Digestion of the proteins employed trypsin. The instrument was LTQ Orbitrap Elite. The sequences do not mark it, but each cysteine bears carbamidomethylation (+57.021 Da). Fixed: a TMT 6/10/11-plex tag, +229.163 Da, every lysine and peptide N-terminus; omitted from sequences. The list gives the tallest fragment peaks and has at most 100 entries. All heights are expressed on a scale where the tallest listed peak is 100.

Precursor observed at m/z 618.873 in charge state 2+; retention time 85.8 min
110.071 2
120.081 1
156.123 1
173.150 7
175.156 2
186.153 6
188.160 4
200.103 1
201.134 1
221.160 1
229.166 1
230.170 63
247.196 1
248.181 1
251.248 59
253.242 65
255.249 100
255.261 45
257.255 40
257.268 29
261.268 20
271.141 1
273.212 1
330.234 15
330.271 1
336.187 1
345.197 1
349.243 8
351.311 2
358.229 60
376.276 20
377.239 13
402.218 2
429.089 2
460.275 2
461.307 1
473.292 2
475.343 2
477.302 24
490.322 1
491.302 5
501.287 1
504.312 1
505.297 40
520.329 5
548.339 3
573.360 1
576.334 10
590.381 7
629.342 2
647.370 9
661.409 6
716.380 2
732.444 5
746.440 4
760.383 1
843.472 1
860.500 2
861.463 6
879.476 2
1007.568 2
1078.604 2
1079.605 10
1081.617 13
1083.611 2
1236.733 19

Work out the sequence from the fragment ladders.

Precursor record: m/z 618.873 | charge 2+ | neutral mass 1235.731 Da.

y ions in order from the C-terminus, measured from water plus a proton (19.018):
y1 376.276: +357.258 = K(+229.16)
y2 491.302: +115.026 = D
y4 661.409: +170.107 = a gap that fits A + V, or G + L/I (order open)
y5 732.444: +71.035 = A
y6 860.500: +128.056 = Q
Going from the last y ion to the whole peptide (MH+): 376.24 = F with the terminal +229.16

The b ions, taken from the N-terminus, build up from a proton (1.007):
b1 377.239: +376.232 = F with the terminal +229.16
b2 505.297: +128.058 = Q
b3 576.334: +71.037 = A
b4 647.370: +71.036 = A
b5 746.440: +99.070 = V
b6 861.463: +115.023 = D
Subtract the last b ion from the whole peptide (MH+, less water): 357.27 = K(+229.16)

The matching sequence is FQAAVDK, which has a calculated mass of 1235.728 Da.

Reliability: high
Marked peaks:
y1+	376.28
y2+	491.30
y4+	661.41
y5+	732.44
y6+	860.50
b1+	377.24
b2+	505.30
b3+	576.33
b4+	647.37
b5+	746.44
b6+	861.46
y2-H2O+	473.29
a1+	349.24
a2+	477.30
a3+	548.34
precursor+	1236.73
int(QAA)	271.14
imm(F)	120.08
tag ion	230.17